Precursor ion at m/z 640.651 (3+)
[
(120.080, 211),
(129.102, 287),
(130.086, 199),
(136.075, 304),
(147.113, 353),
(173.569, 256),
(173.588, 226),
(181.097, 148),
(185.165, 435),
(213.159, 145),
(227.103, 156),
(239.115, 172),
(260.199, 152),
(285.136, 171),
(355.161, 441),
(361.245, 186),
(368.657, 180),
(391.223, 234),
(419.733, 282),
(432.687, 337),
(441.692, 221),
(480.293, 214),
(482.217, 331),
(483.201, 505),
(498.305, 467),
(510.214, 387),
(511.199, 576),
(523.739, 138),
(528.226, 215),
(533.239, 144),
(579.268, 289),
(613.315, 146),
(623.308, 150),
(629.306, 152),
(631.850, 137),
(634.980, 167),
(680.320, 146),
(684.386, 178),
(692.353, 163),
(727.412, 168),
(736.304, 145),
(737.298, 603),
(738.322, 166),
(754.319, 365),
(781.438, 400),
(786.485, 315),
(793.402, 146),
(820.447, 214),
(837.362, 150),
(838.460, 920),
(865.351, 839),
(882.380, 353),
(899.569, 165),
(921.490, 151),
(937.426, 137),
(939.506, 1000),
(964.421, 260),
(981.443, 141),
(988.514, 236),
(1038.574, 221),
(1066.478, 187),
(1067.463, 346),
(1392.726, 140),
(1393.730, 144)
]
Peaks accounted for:
| m/z | ion |
|---|---|
| 147.11 | y1 |
| 260.20 | y2 |
| 361.25 | y3 |
| 498.31 | y4 |
| 684.39 | y5 |
| 781.44 | y6 |
| 391.22 | y6 2+ |
| 838.46 | y7 |
| 419.73 | y7 2+ |
| 939.51 | y8 |
| 1038.57 | y9 |
| 1392.73 | y12 |
| 528.23 | b4 |
| 754.32 | b6 |
| 882.38 | b7 |
| 441.69 | b7 2+ |
| 981.44 | b8 |
| 129.10 | y1-H2O |
| 130.09 | y1-NH3 |
| 480.29 | y4-H2O |
| 820.45 | y7-H2O |
| 921.49 | y8-H2O |
| 510.21 | b4-H2O |
| 511.20 | b4-NH3 |
| 736.30 | b6-H2O |
| 737.30 | b6-NH3 |
| 368.66 | b6-H2O 2+ |
| 865.35 | b7-NH3 |
| 432.69 | b7-H2O 2+ |
| 964.42 | b8-NH3 |
| 482.22 | b8-H2O 2+ |
| 533.24 | b9-NH3 2+ |
| 634.98 | precursor-NH3 3+ |
| 227.10 | int. PE |
| 239.12 | int. HT |
| 285.14 | int. FH |
| 355.16 | int. PEQ |
| 120.08 | F immonium |
| 1393.73 | y12 isotope |
Sequence: QDFHPEQVTGPWHTLK
Confidence: 99%
Competing matches: n/a
Chemical formula: C88H126N24O25; Theoretical neutral mass: 1918.9326 Da; Bond coverage: 11 of 15; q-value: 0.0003; Protein's organism: Mus musculus; Neutral mass: 1918.931 Da; Stretches of unproven order: Q1-H4, P5-E6

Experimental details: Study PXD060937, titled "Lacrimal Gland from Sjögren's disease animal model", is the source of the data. The sample under study is from Mus musculus. The sample: material: lacrimal gland; strain: NOR/LtJ (NOD-derived); health: Sjögren's disease model (dry eye); time: 38 weeks of age; extract: urea lysate, S-Trap tryptic digest. Protein digestion was performed with trypsin. Acquisition: HCD on Orbitrap Fusion ETD.